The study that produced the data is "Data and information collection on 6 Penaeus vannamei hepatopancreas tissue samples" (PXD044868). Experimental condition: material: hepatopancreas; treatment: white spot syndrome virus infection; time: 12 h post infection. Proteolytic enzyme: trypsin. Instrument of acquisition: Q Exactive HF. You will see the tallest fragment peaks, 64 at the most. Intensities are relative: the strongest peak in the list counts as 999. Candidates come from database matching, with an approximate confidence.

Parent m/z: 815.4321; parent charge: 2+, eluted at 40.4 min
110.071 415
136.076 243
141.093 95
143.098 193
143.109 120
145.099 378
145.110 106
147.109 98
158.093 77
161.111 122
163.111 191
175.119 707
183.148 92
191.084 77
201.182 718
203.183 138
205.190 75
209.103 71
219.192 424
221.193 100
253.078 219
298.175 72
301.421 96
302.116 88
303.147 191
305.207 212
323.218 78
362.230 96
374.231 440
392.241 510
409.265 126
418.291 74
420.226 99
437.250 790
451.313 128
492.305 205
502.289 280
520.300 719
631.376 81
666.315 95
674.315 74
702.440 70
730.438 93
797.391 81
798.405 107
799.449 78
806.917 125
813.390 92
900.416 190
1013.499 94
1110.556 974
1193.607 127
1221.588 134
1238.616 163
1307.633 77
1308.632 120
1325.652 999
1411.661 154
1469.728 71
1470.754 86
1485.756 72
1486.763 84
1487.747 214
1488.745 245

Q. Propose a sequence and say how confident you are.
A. [+304.2054]-SQPLSFNDYVR
Estimated confidence: 0.99

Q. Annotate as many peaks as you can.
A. y1 (175.119), y3 (437.250), y5 (666.315), y6 (813.390), y7 (900.416), y8 (1013.499), y9 (1110.556), y10 (1238.616), b1 (392.241), b2 (520.300), b4 (730.438), b8 (1193.607), y1-NH3 (158.093), y3-NH3 (420.226), y10-NH3 (1221.588), b2-H2O (502.289), b5-H2O (799.449), a2 (492.305), a4 (702.440), prec-NH3²⁺ (806.917), PLS internal (298.175), PLSFND internal (674.315), Imm-Y (136.076)

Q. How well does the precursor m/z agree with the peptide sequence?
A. From the calculated m/z, 815.4305, an error of +1.9 ppm follows.

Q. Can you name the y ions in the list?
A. y1, y3, y5, y6, y7, y8, y9 and y10.

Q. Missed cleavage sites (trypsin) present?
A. Zero.

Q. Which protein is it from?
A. Trypsinogen 2 (C7M84_012950, A0A3R7M136), residues 136 to 146 (not unique: other genes encoding it, 4).